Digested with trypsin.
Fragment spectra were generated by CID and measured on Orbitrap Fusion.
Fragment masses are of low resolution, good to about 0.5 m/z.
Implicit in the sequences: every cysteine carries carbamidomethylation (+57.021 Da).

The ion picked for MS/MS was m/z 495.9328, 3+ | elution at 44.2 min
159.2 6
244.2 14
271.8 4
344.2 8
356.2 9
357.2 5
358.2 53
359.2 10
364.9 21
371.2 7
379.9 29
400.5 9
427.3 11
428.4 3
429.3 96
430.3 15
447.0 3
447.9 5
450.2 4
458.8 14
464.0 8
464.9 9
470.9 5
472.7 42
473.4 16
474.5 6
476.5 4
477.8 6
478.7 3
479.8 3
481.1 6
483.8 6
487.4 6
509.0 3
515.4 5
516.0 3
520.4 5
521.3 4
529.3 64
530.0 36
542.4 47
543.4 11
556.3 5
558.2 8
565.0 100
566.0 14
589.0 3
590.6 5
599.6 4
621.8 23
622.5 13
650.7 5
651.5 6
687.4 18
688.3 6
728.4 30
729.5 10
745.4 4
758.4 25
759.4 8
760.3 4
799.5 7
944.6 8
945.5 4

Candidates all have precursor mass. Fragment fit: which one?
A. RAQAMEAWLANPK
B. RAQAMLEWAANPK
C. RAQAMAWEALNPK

A
Number of matched b and y ions: 24 for A, 13 for B and 16 for C.

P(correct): 99%
What each peak is:
ion	m/z
imm W	159.2
y2	244.2
y5++	271.8
b6++	344.2
b3	356.2
y3	358.2
y3 13C	359.2
y6++	364.9
b7++	379.9
y7++	400.5
b4	427.3
b4 13C	428.4
y4	429.3
y4 13C	430.3
b8-H2O++	464.0
y8++	464.9
b8++	472.7
b9++	529.3
y5	542.4
y5 13C	543.4
b5	558.2
b10++	565.0
b11++	621.8
b6	687.4
b6 13C	688.3
y6	728.4
y6 13C	729.5
b7	758.4
b7 13C	759.4
y7	799.5
b8	944.6
b8 13C	945.5